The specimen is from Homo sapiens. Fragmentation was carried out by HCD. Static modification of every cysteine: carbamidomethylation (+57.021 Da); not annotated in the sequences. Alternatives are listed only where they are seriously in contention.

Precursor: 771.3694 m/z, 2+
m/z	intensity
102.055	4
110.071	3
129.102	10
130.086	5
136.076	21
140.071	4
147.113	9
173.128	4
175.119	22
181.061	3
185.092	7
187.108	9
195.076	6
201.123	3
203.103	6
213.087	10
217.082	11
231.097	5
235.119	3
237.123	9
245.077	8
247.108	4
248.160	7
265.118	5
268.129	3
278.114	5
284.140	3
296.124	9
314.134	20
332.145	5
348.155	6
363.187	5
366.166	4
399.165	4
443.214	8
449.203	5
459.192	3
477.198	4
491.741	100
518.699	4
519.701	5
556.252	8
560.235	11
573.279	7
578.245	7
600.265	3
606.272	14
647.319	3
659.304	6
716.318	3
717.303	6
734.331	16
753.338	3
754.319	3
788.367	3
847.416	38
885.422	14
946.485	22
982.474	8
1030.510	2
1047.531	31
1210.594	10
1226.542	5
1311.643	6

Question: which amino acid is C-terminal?
Lysine, K.

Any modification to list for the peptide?
No modifications to list.

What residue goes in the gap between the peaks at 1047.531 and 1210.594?
A difference of 163.063 is observed; it matches tyrosine (Y), residue mass 163.063.

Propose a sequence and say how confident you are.
- ETTYTVLQNEDTK [0.99]

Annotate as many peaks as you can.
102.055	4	a1
110.071	3	?
129.102	10	y1-18
130.086	5	y1-17
136.076	21	Y immonium
140.071	4	?
147.113	9	y1
173.128	4	internal TV-28
175.119	22	?
181.061	3	?
185.092	7	?
187.108	9	?
195.076	6	?
201.123	3	internal TV
203.103	6	a2
213.087	10	b2-18
217.082	11	internal DT
231.097	5	b2
235.119	3	?
237.123	9	internal TY-28
245.077	8	internal ED
247.108	4	internal TY-18
248.160	7	y2
265.118	5	internal TY
268.129	3	?
278.114	5	?
284.140	3	?
296.124	9	?
314.134	20	b3-18
332.145	5	b3
348.155	6	internal TTY-18
363.187	5	y3
366.166	4	internal TTY
399.165	4	?
443.214	8	?
449.203	5	?
459.192	3	?
477.198	4	b4-18
491.741	100	?
518.699	4	?
519.701	5	?
556.252	8	?
560.235	11	?
573.279	7	?
578.245	7	b5-18
600.265	3	?
606.272	14	y5
647.319	3	y11-18^2+
659.304	6	?
716.318	3	y6-18
717.303	6	y6-17
734.331	16	y6
753.338	3	?
754.319	3	?
788.367	3	?
847.416	38	y7
885.422	14	?
946.485	22	y8
982.474	8	?
1030.510	2	y9-17
1047.531	31	y9
1210.594	10	y10
1226.542	5	?
1311.643	6	y11